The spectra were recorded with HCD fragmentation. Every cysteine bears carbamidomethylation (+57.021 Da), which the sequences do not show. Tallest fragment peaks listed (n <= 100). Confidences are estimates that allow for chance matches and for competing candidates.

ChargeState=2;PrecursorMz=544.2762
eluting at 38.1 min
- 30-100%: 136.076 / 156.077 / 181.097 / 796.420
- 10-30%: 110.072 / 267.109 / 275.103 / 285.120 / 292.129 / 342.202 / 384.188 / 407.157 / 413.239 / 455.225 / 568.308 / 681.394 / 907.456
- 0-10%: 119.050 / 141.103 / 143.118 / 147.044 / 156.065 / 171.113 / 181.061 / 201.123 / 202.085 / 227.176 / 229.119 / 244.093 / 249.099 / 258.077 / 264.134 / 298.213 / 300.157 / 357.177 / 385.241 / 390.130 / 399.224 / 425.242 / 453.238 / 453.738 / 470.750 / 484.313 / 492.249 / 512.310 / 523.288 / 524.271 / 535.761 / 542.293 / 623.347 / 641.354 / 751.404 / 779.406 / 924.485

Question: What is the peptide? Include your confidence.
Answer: YQDLLAVEH 0.99

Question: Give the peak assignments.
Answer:
156.08  y1
285.12  y2
384.19  y3
455.23  y4
568.31  y5
681.39  y6
796.42  y7
924.49  y8
292.13  b2
407.16  b3
267.11  y2-H2O
907.46  y8-NH3
453.74  y8-H2O++
275.10  b2-NH3
390.13  b3-NH3
264.13  a2
535.76  precursor-NH3++
143.12  int AV-CO
171.11  int AV
201.12  int DL-CO
227.18  int LL
229.12  int DL
244.09  int QD
298.21  int LLA
300.16  int AVE
342.20  int DLL
357.18  int QDL
413.24  int DLLA
110.07  immonium H
136.08  immonium Y

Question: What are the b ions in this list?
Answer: b2 and b3.

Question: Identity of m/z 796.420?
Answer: Peak m/z 796.420 -> y7: the last 7 residues (DLLAVEH), charge 1+.